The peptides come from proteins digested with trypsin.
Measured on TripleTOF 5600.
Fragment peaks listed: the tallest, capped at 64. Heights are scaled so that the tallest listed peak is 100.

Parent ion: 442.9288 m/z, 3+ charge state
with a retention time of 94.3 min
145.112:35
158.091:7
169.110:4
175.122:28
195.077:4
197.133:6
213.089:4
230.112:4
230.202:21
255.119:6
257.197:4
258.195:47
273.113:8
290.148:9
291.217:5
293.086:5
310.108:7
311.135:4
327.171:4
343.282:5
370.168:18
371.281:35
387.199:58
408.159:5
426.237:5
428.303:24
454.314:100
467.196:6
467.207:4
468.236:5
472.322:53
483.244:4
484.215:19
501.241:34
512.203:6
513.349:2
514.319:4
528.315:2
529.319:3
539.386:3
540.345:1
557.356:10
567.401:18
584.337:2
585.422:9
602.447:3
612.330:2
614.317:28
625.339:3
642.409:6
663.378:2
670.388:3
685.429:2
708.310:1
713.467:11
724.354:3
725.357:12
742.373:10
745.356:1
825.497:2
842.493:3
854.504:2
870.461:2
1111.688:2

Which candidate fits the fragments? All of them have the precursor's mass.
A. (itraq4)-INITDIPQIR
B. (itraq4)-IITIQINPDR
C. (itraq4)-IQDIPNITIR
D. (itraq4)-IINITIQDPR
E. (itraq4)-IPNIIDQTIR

B - (itraq4)-IITIQINPDR.

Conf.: 99%
Marked peaks: y1 (175.122) | y2 (290.148) | y3 (387.199) | y4 (501.241) | y5 (614.317) | y6 (742.373) | b1 (258.195) | b2 (371.281) | b3 (472.322) | b5 (713.467) | y1-NH3 (158.091) | y3-NH3 (370.168) | y4-NH3 (484.215) | y6-NH3 (725.357) | b3-H2O (454.314) | b4-H2O (567.401) | a1 (230.202) | a2 (343.282) | PD internal (213.089)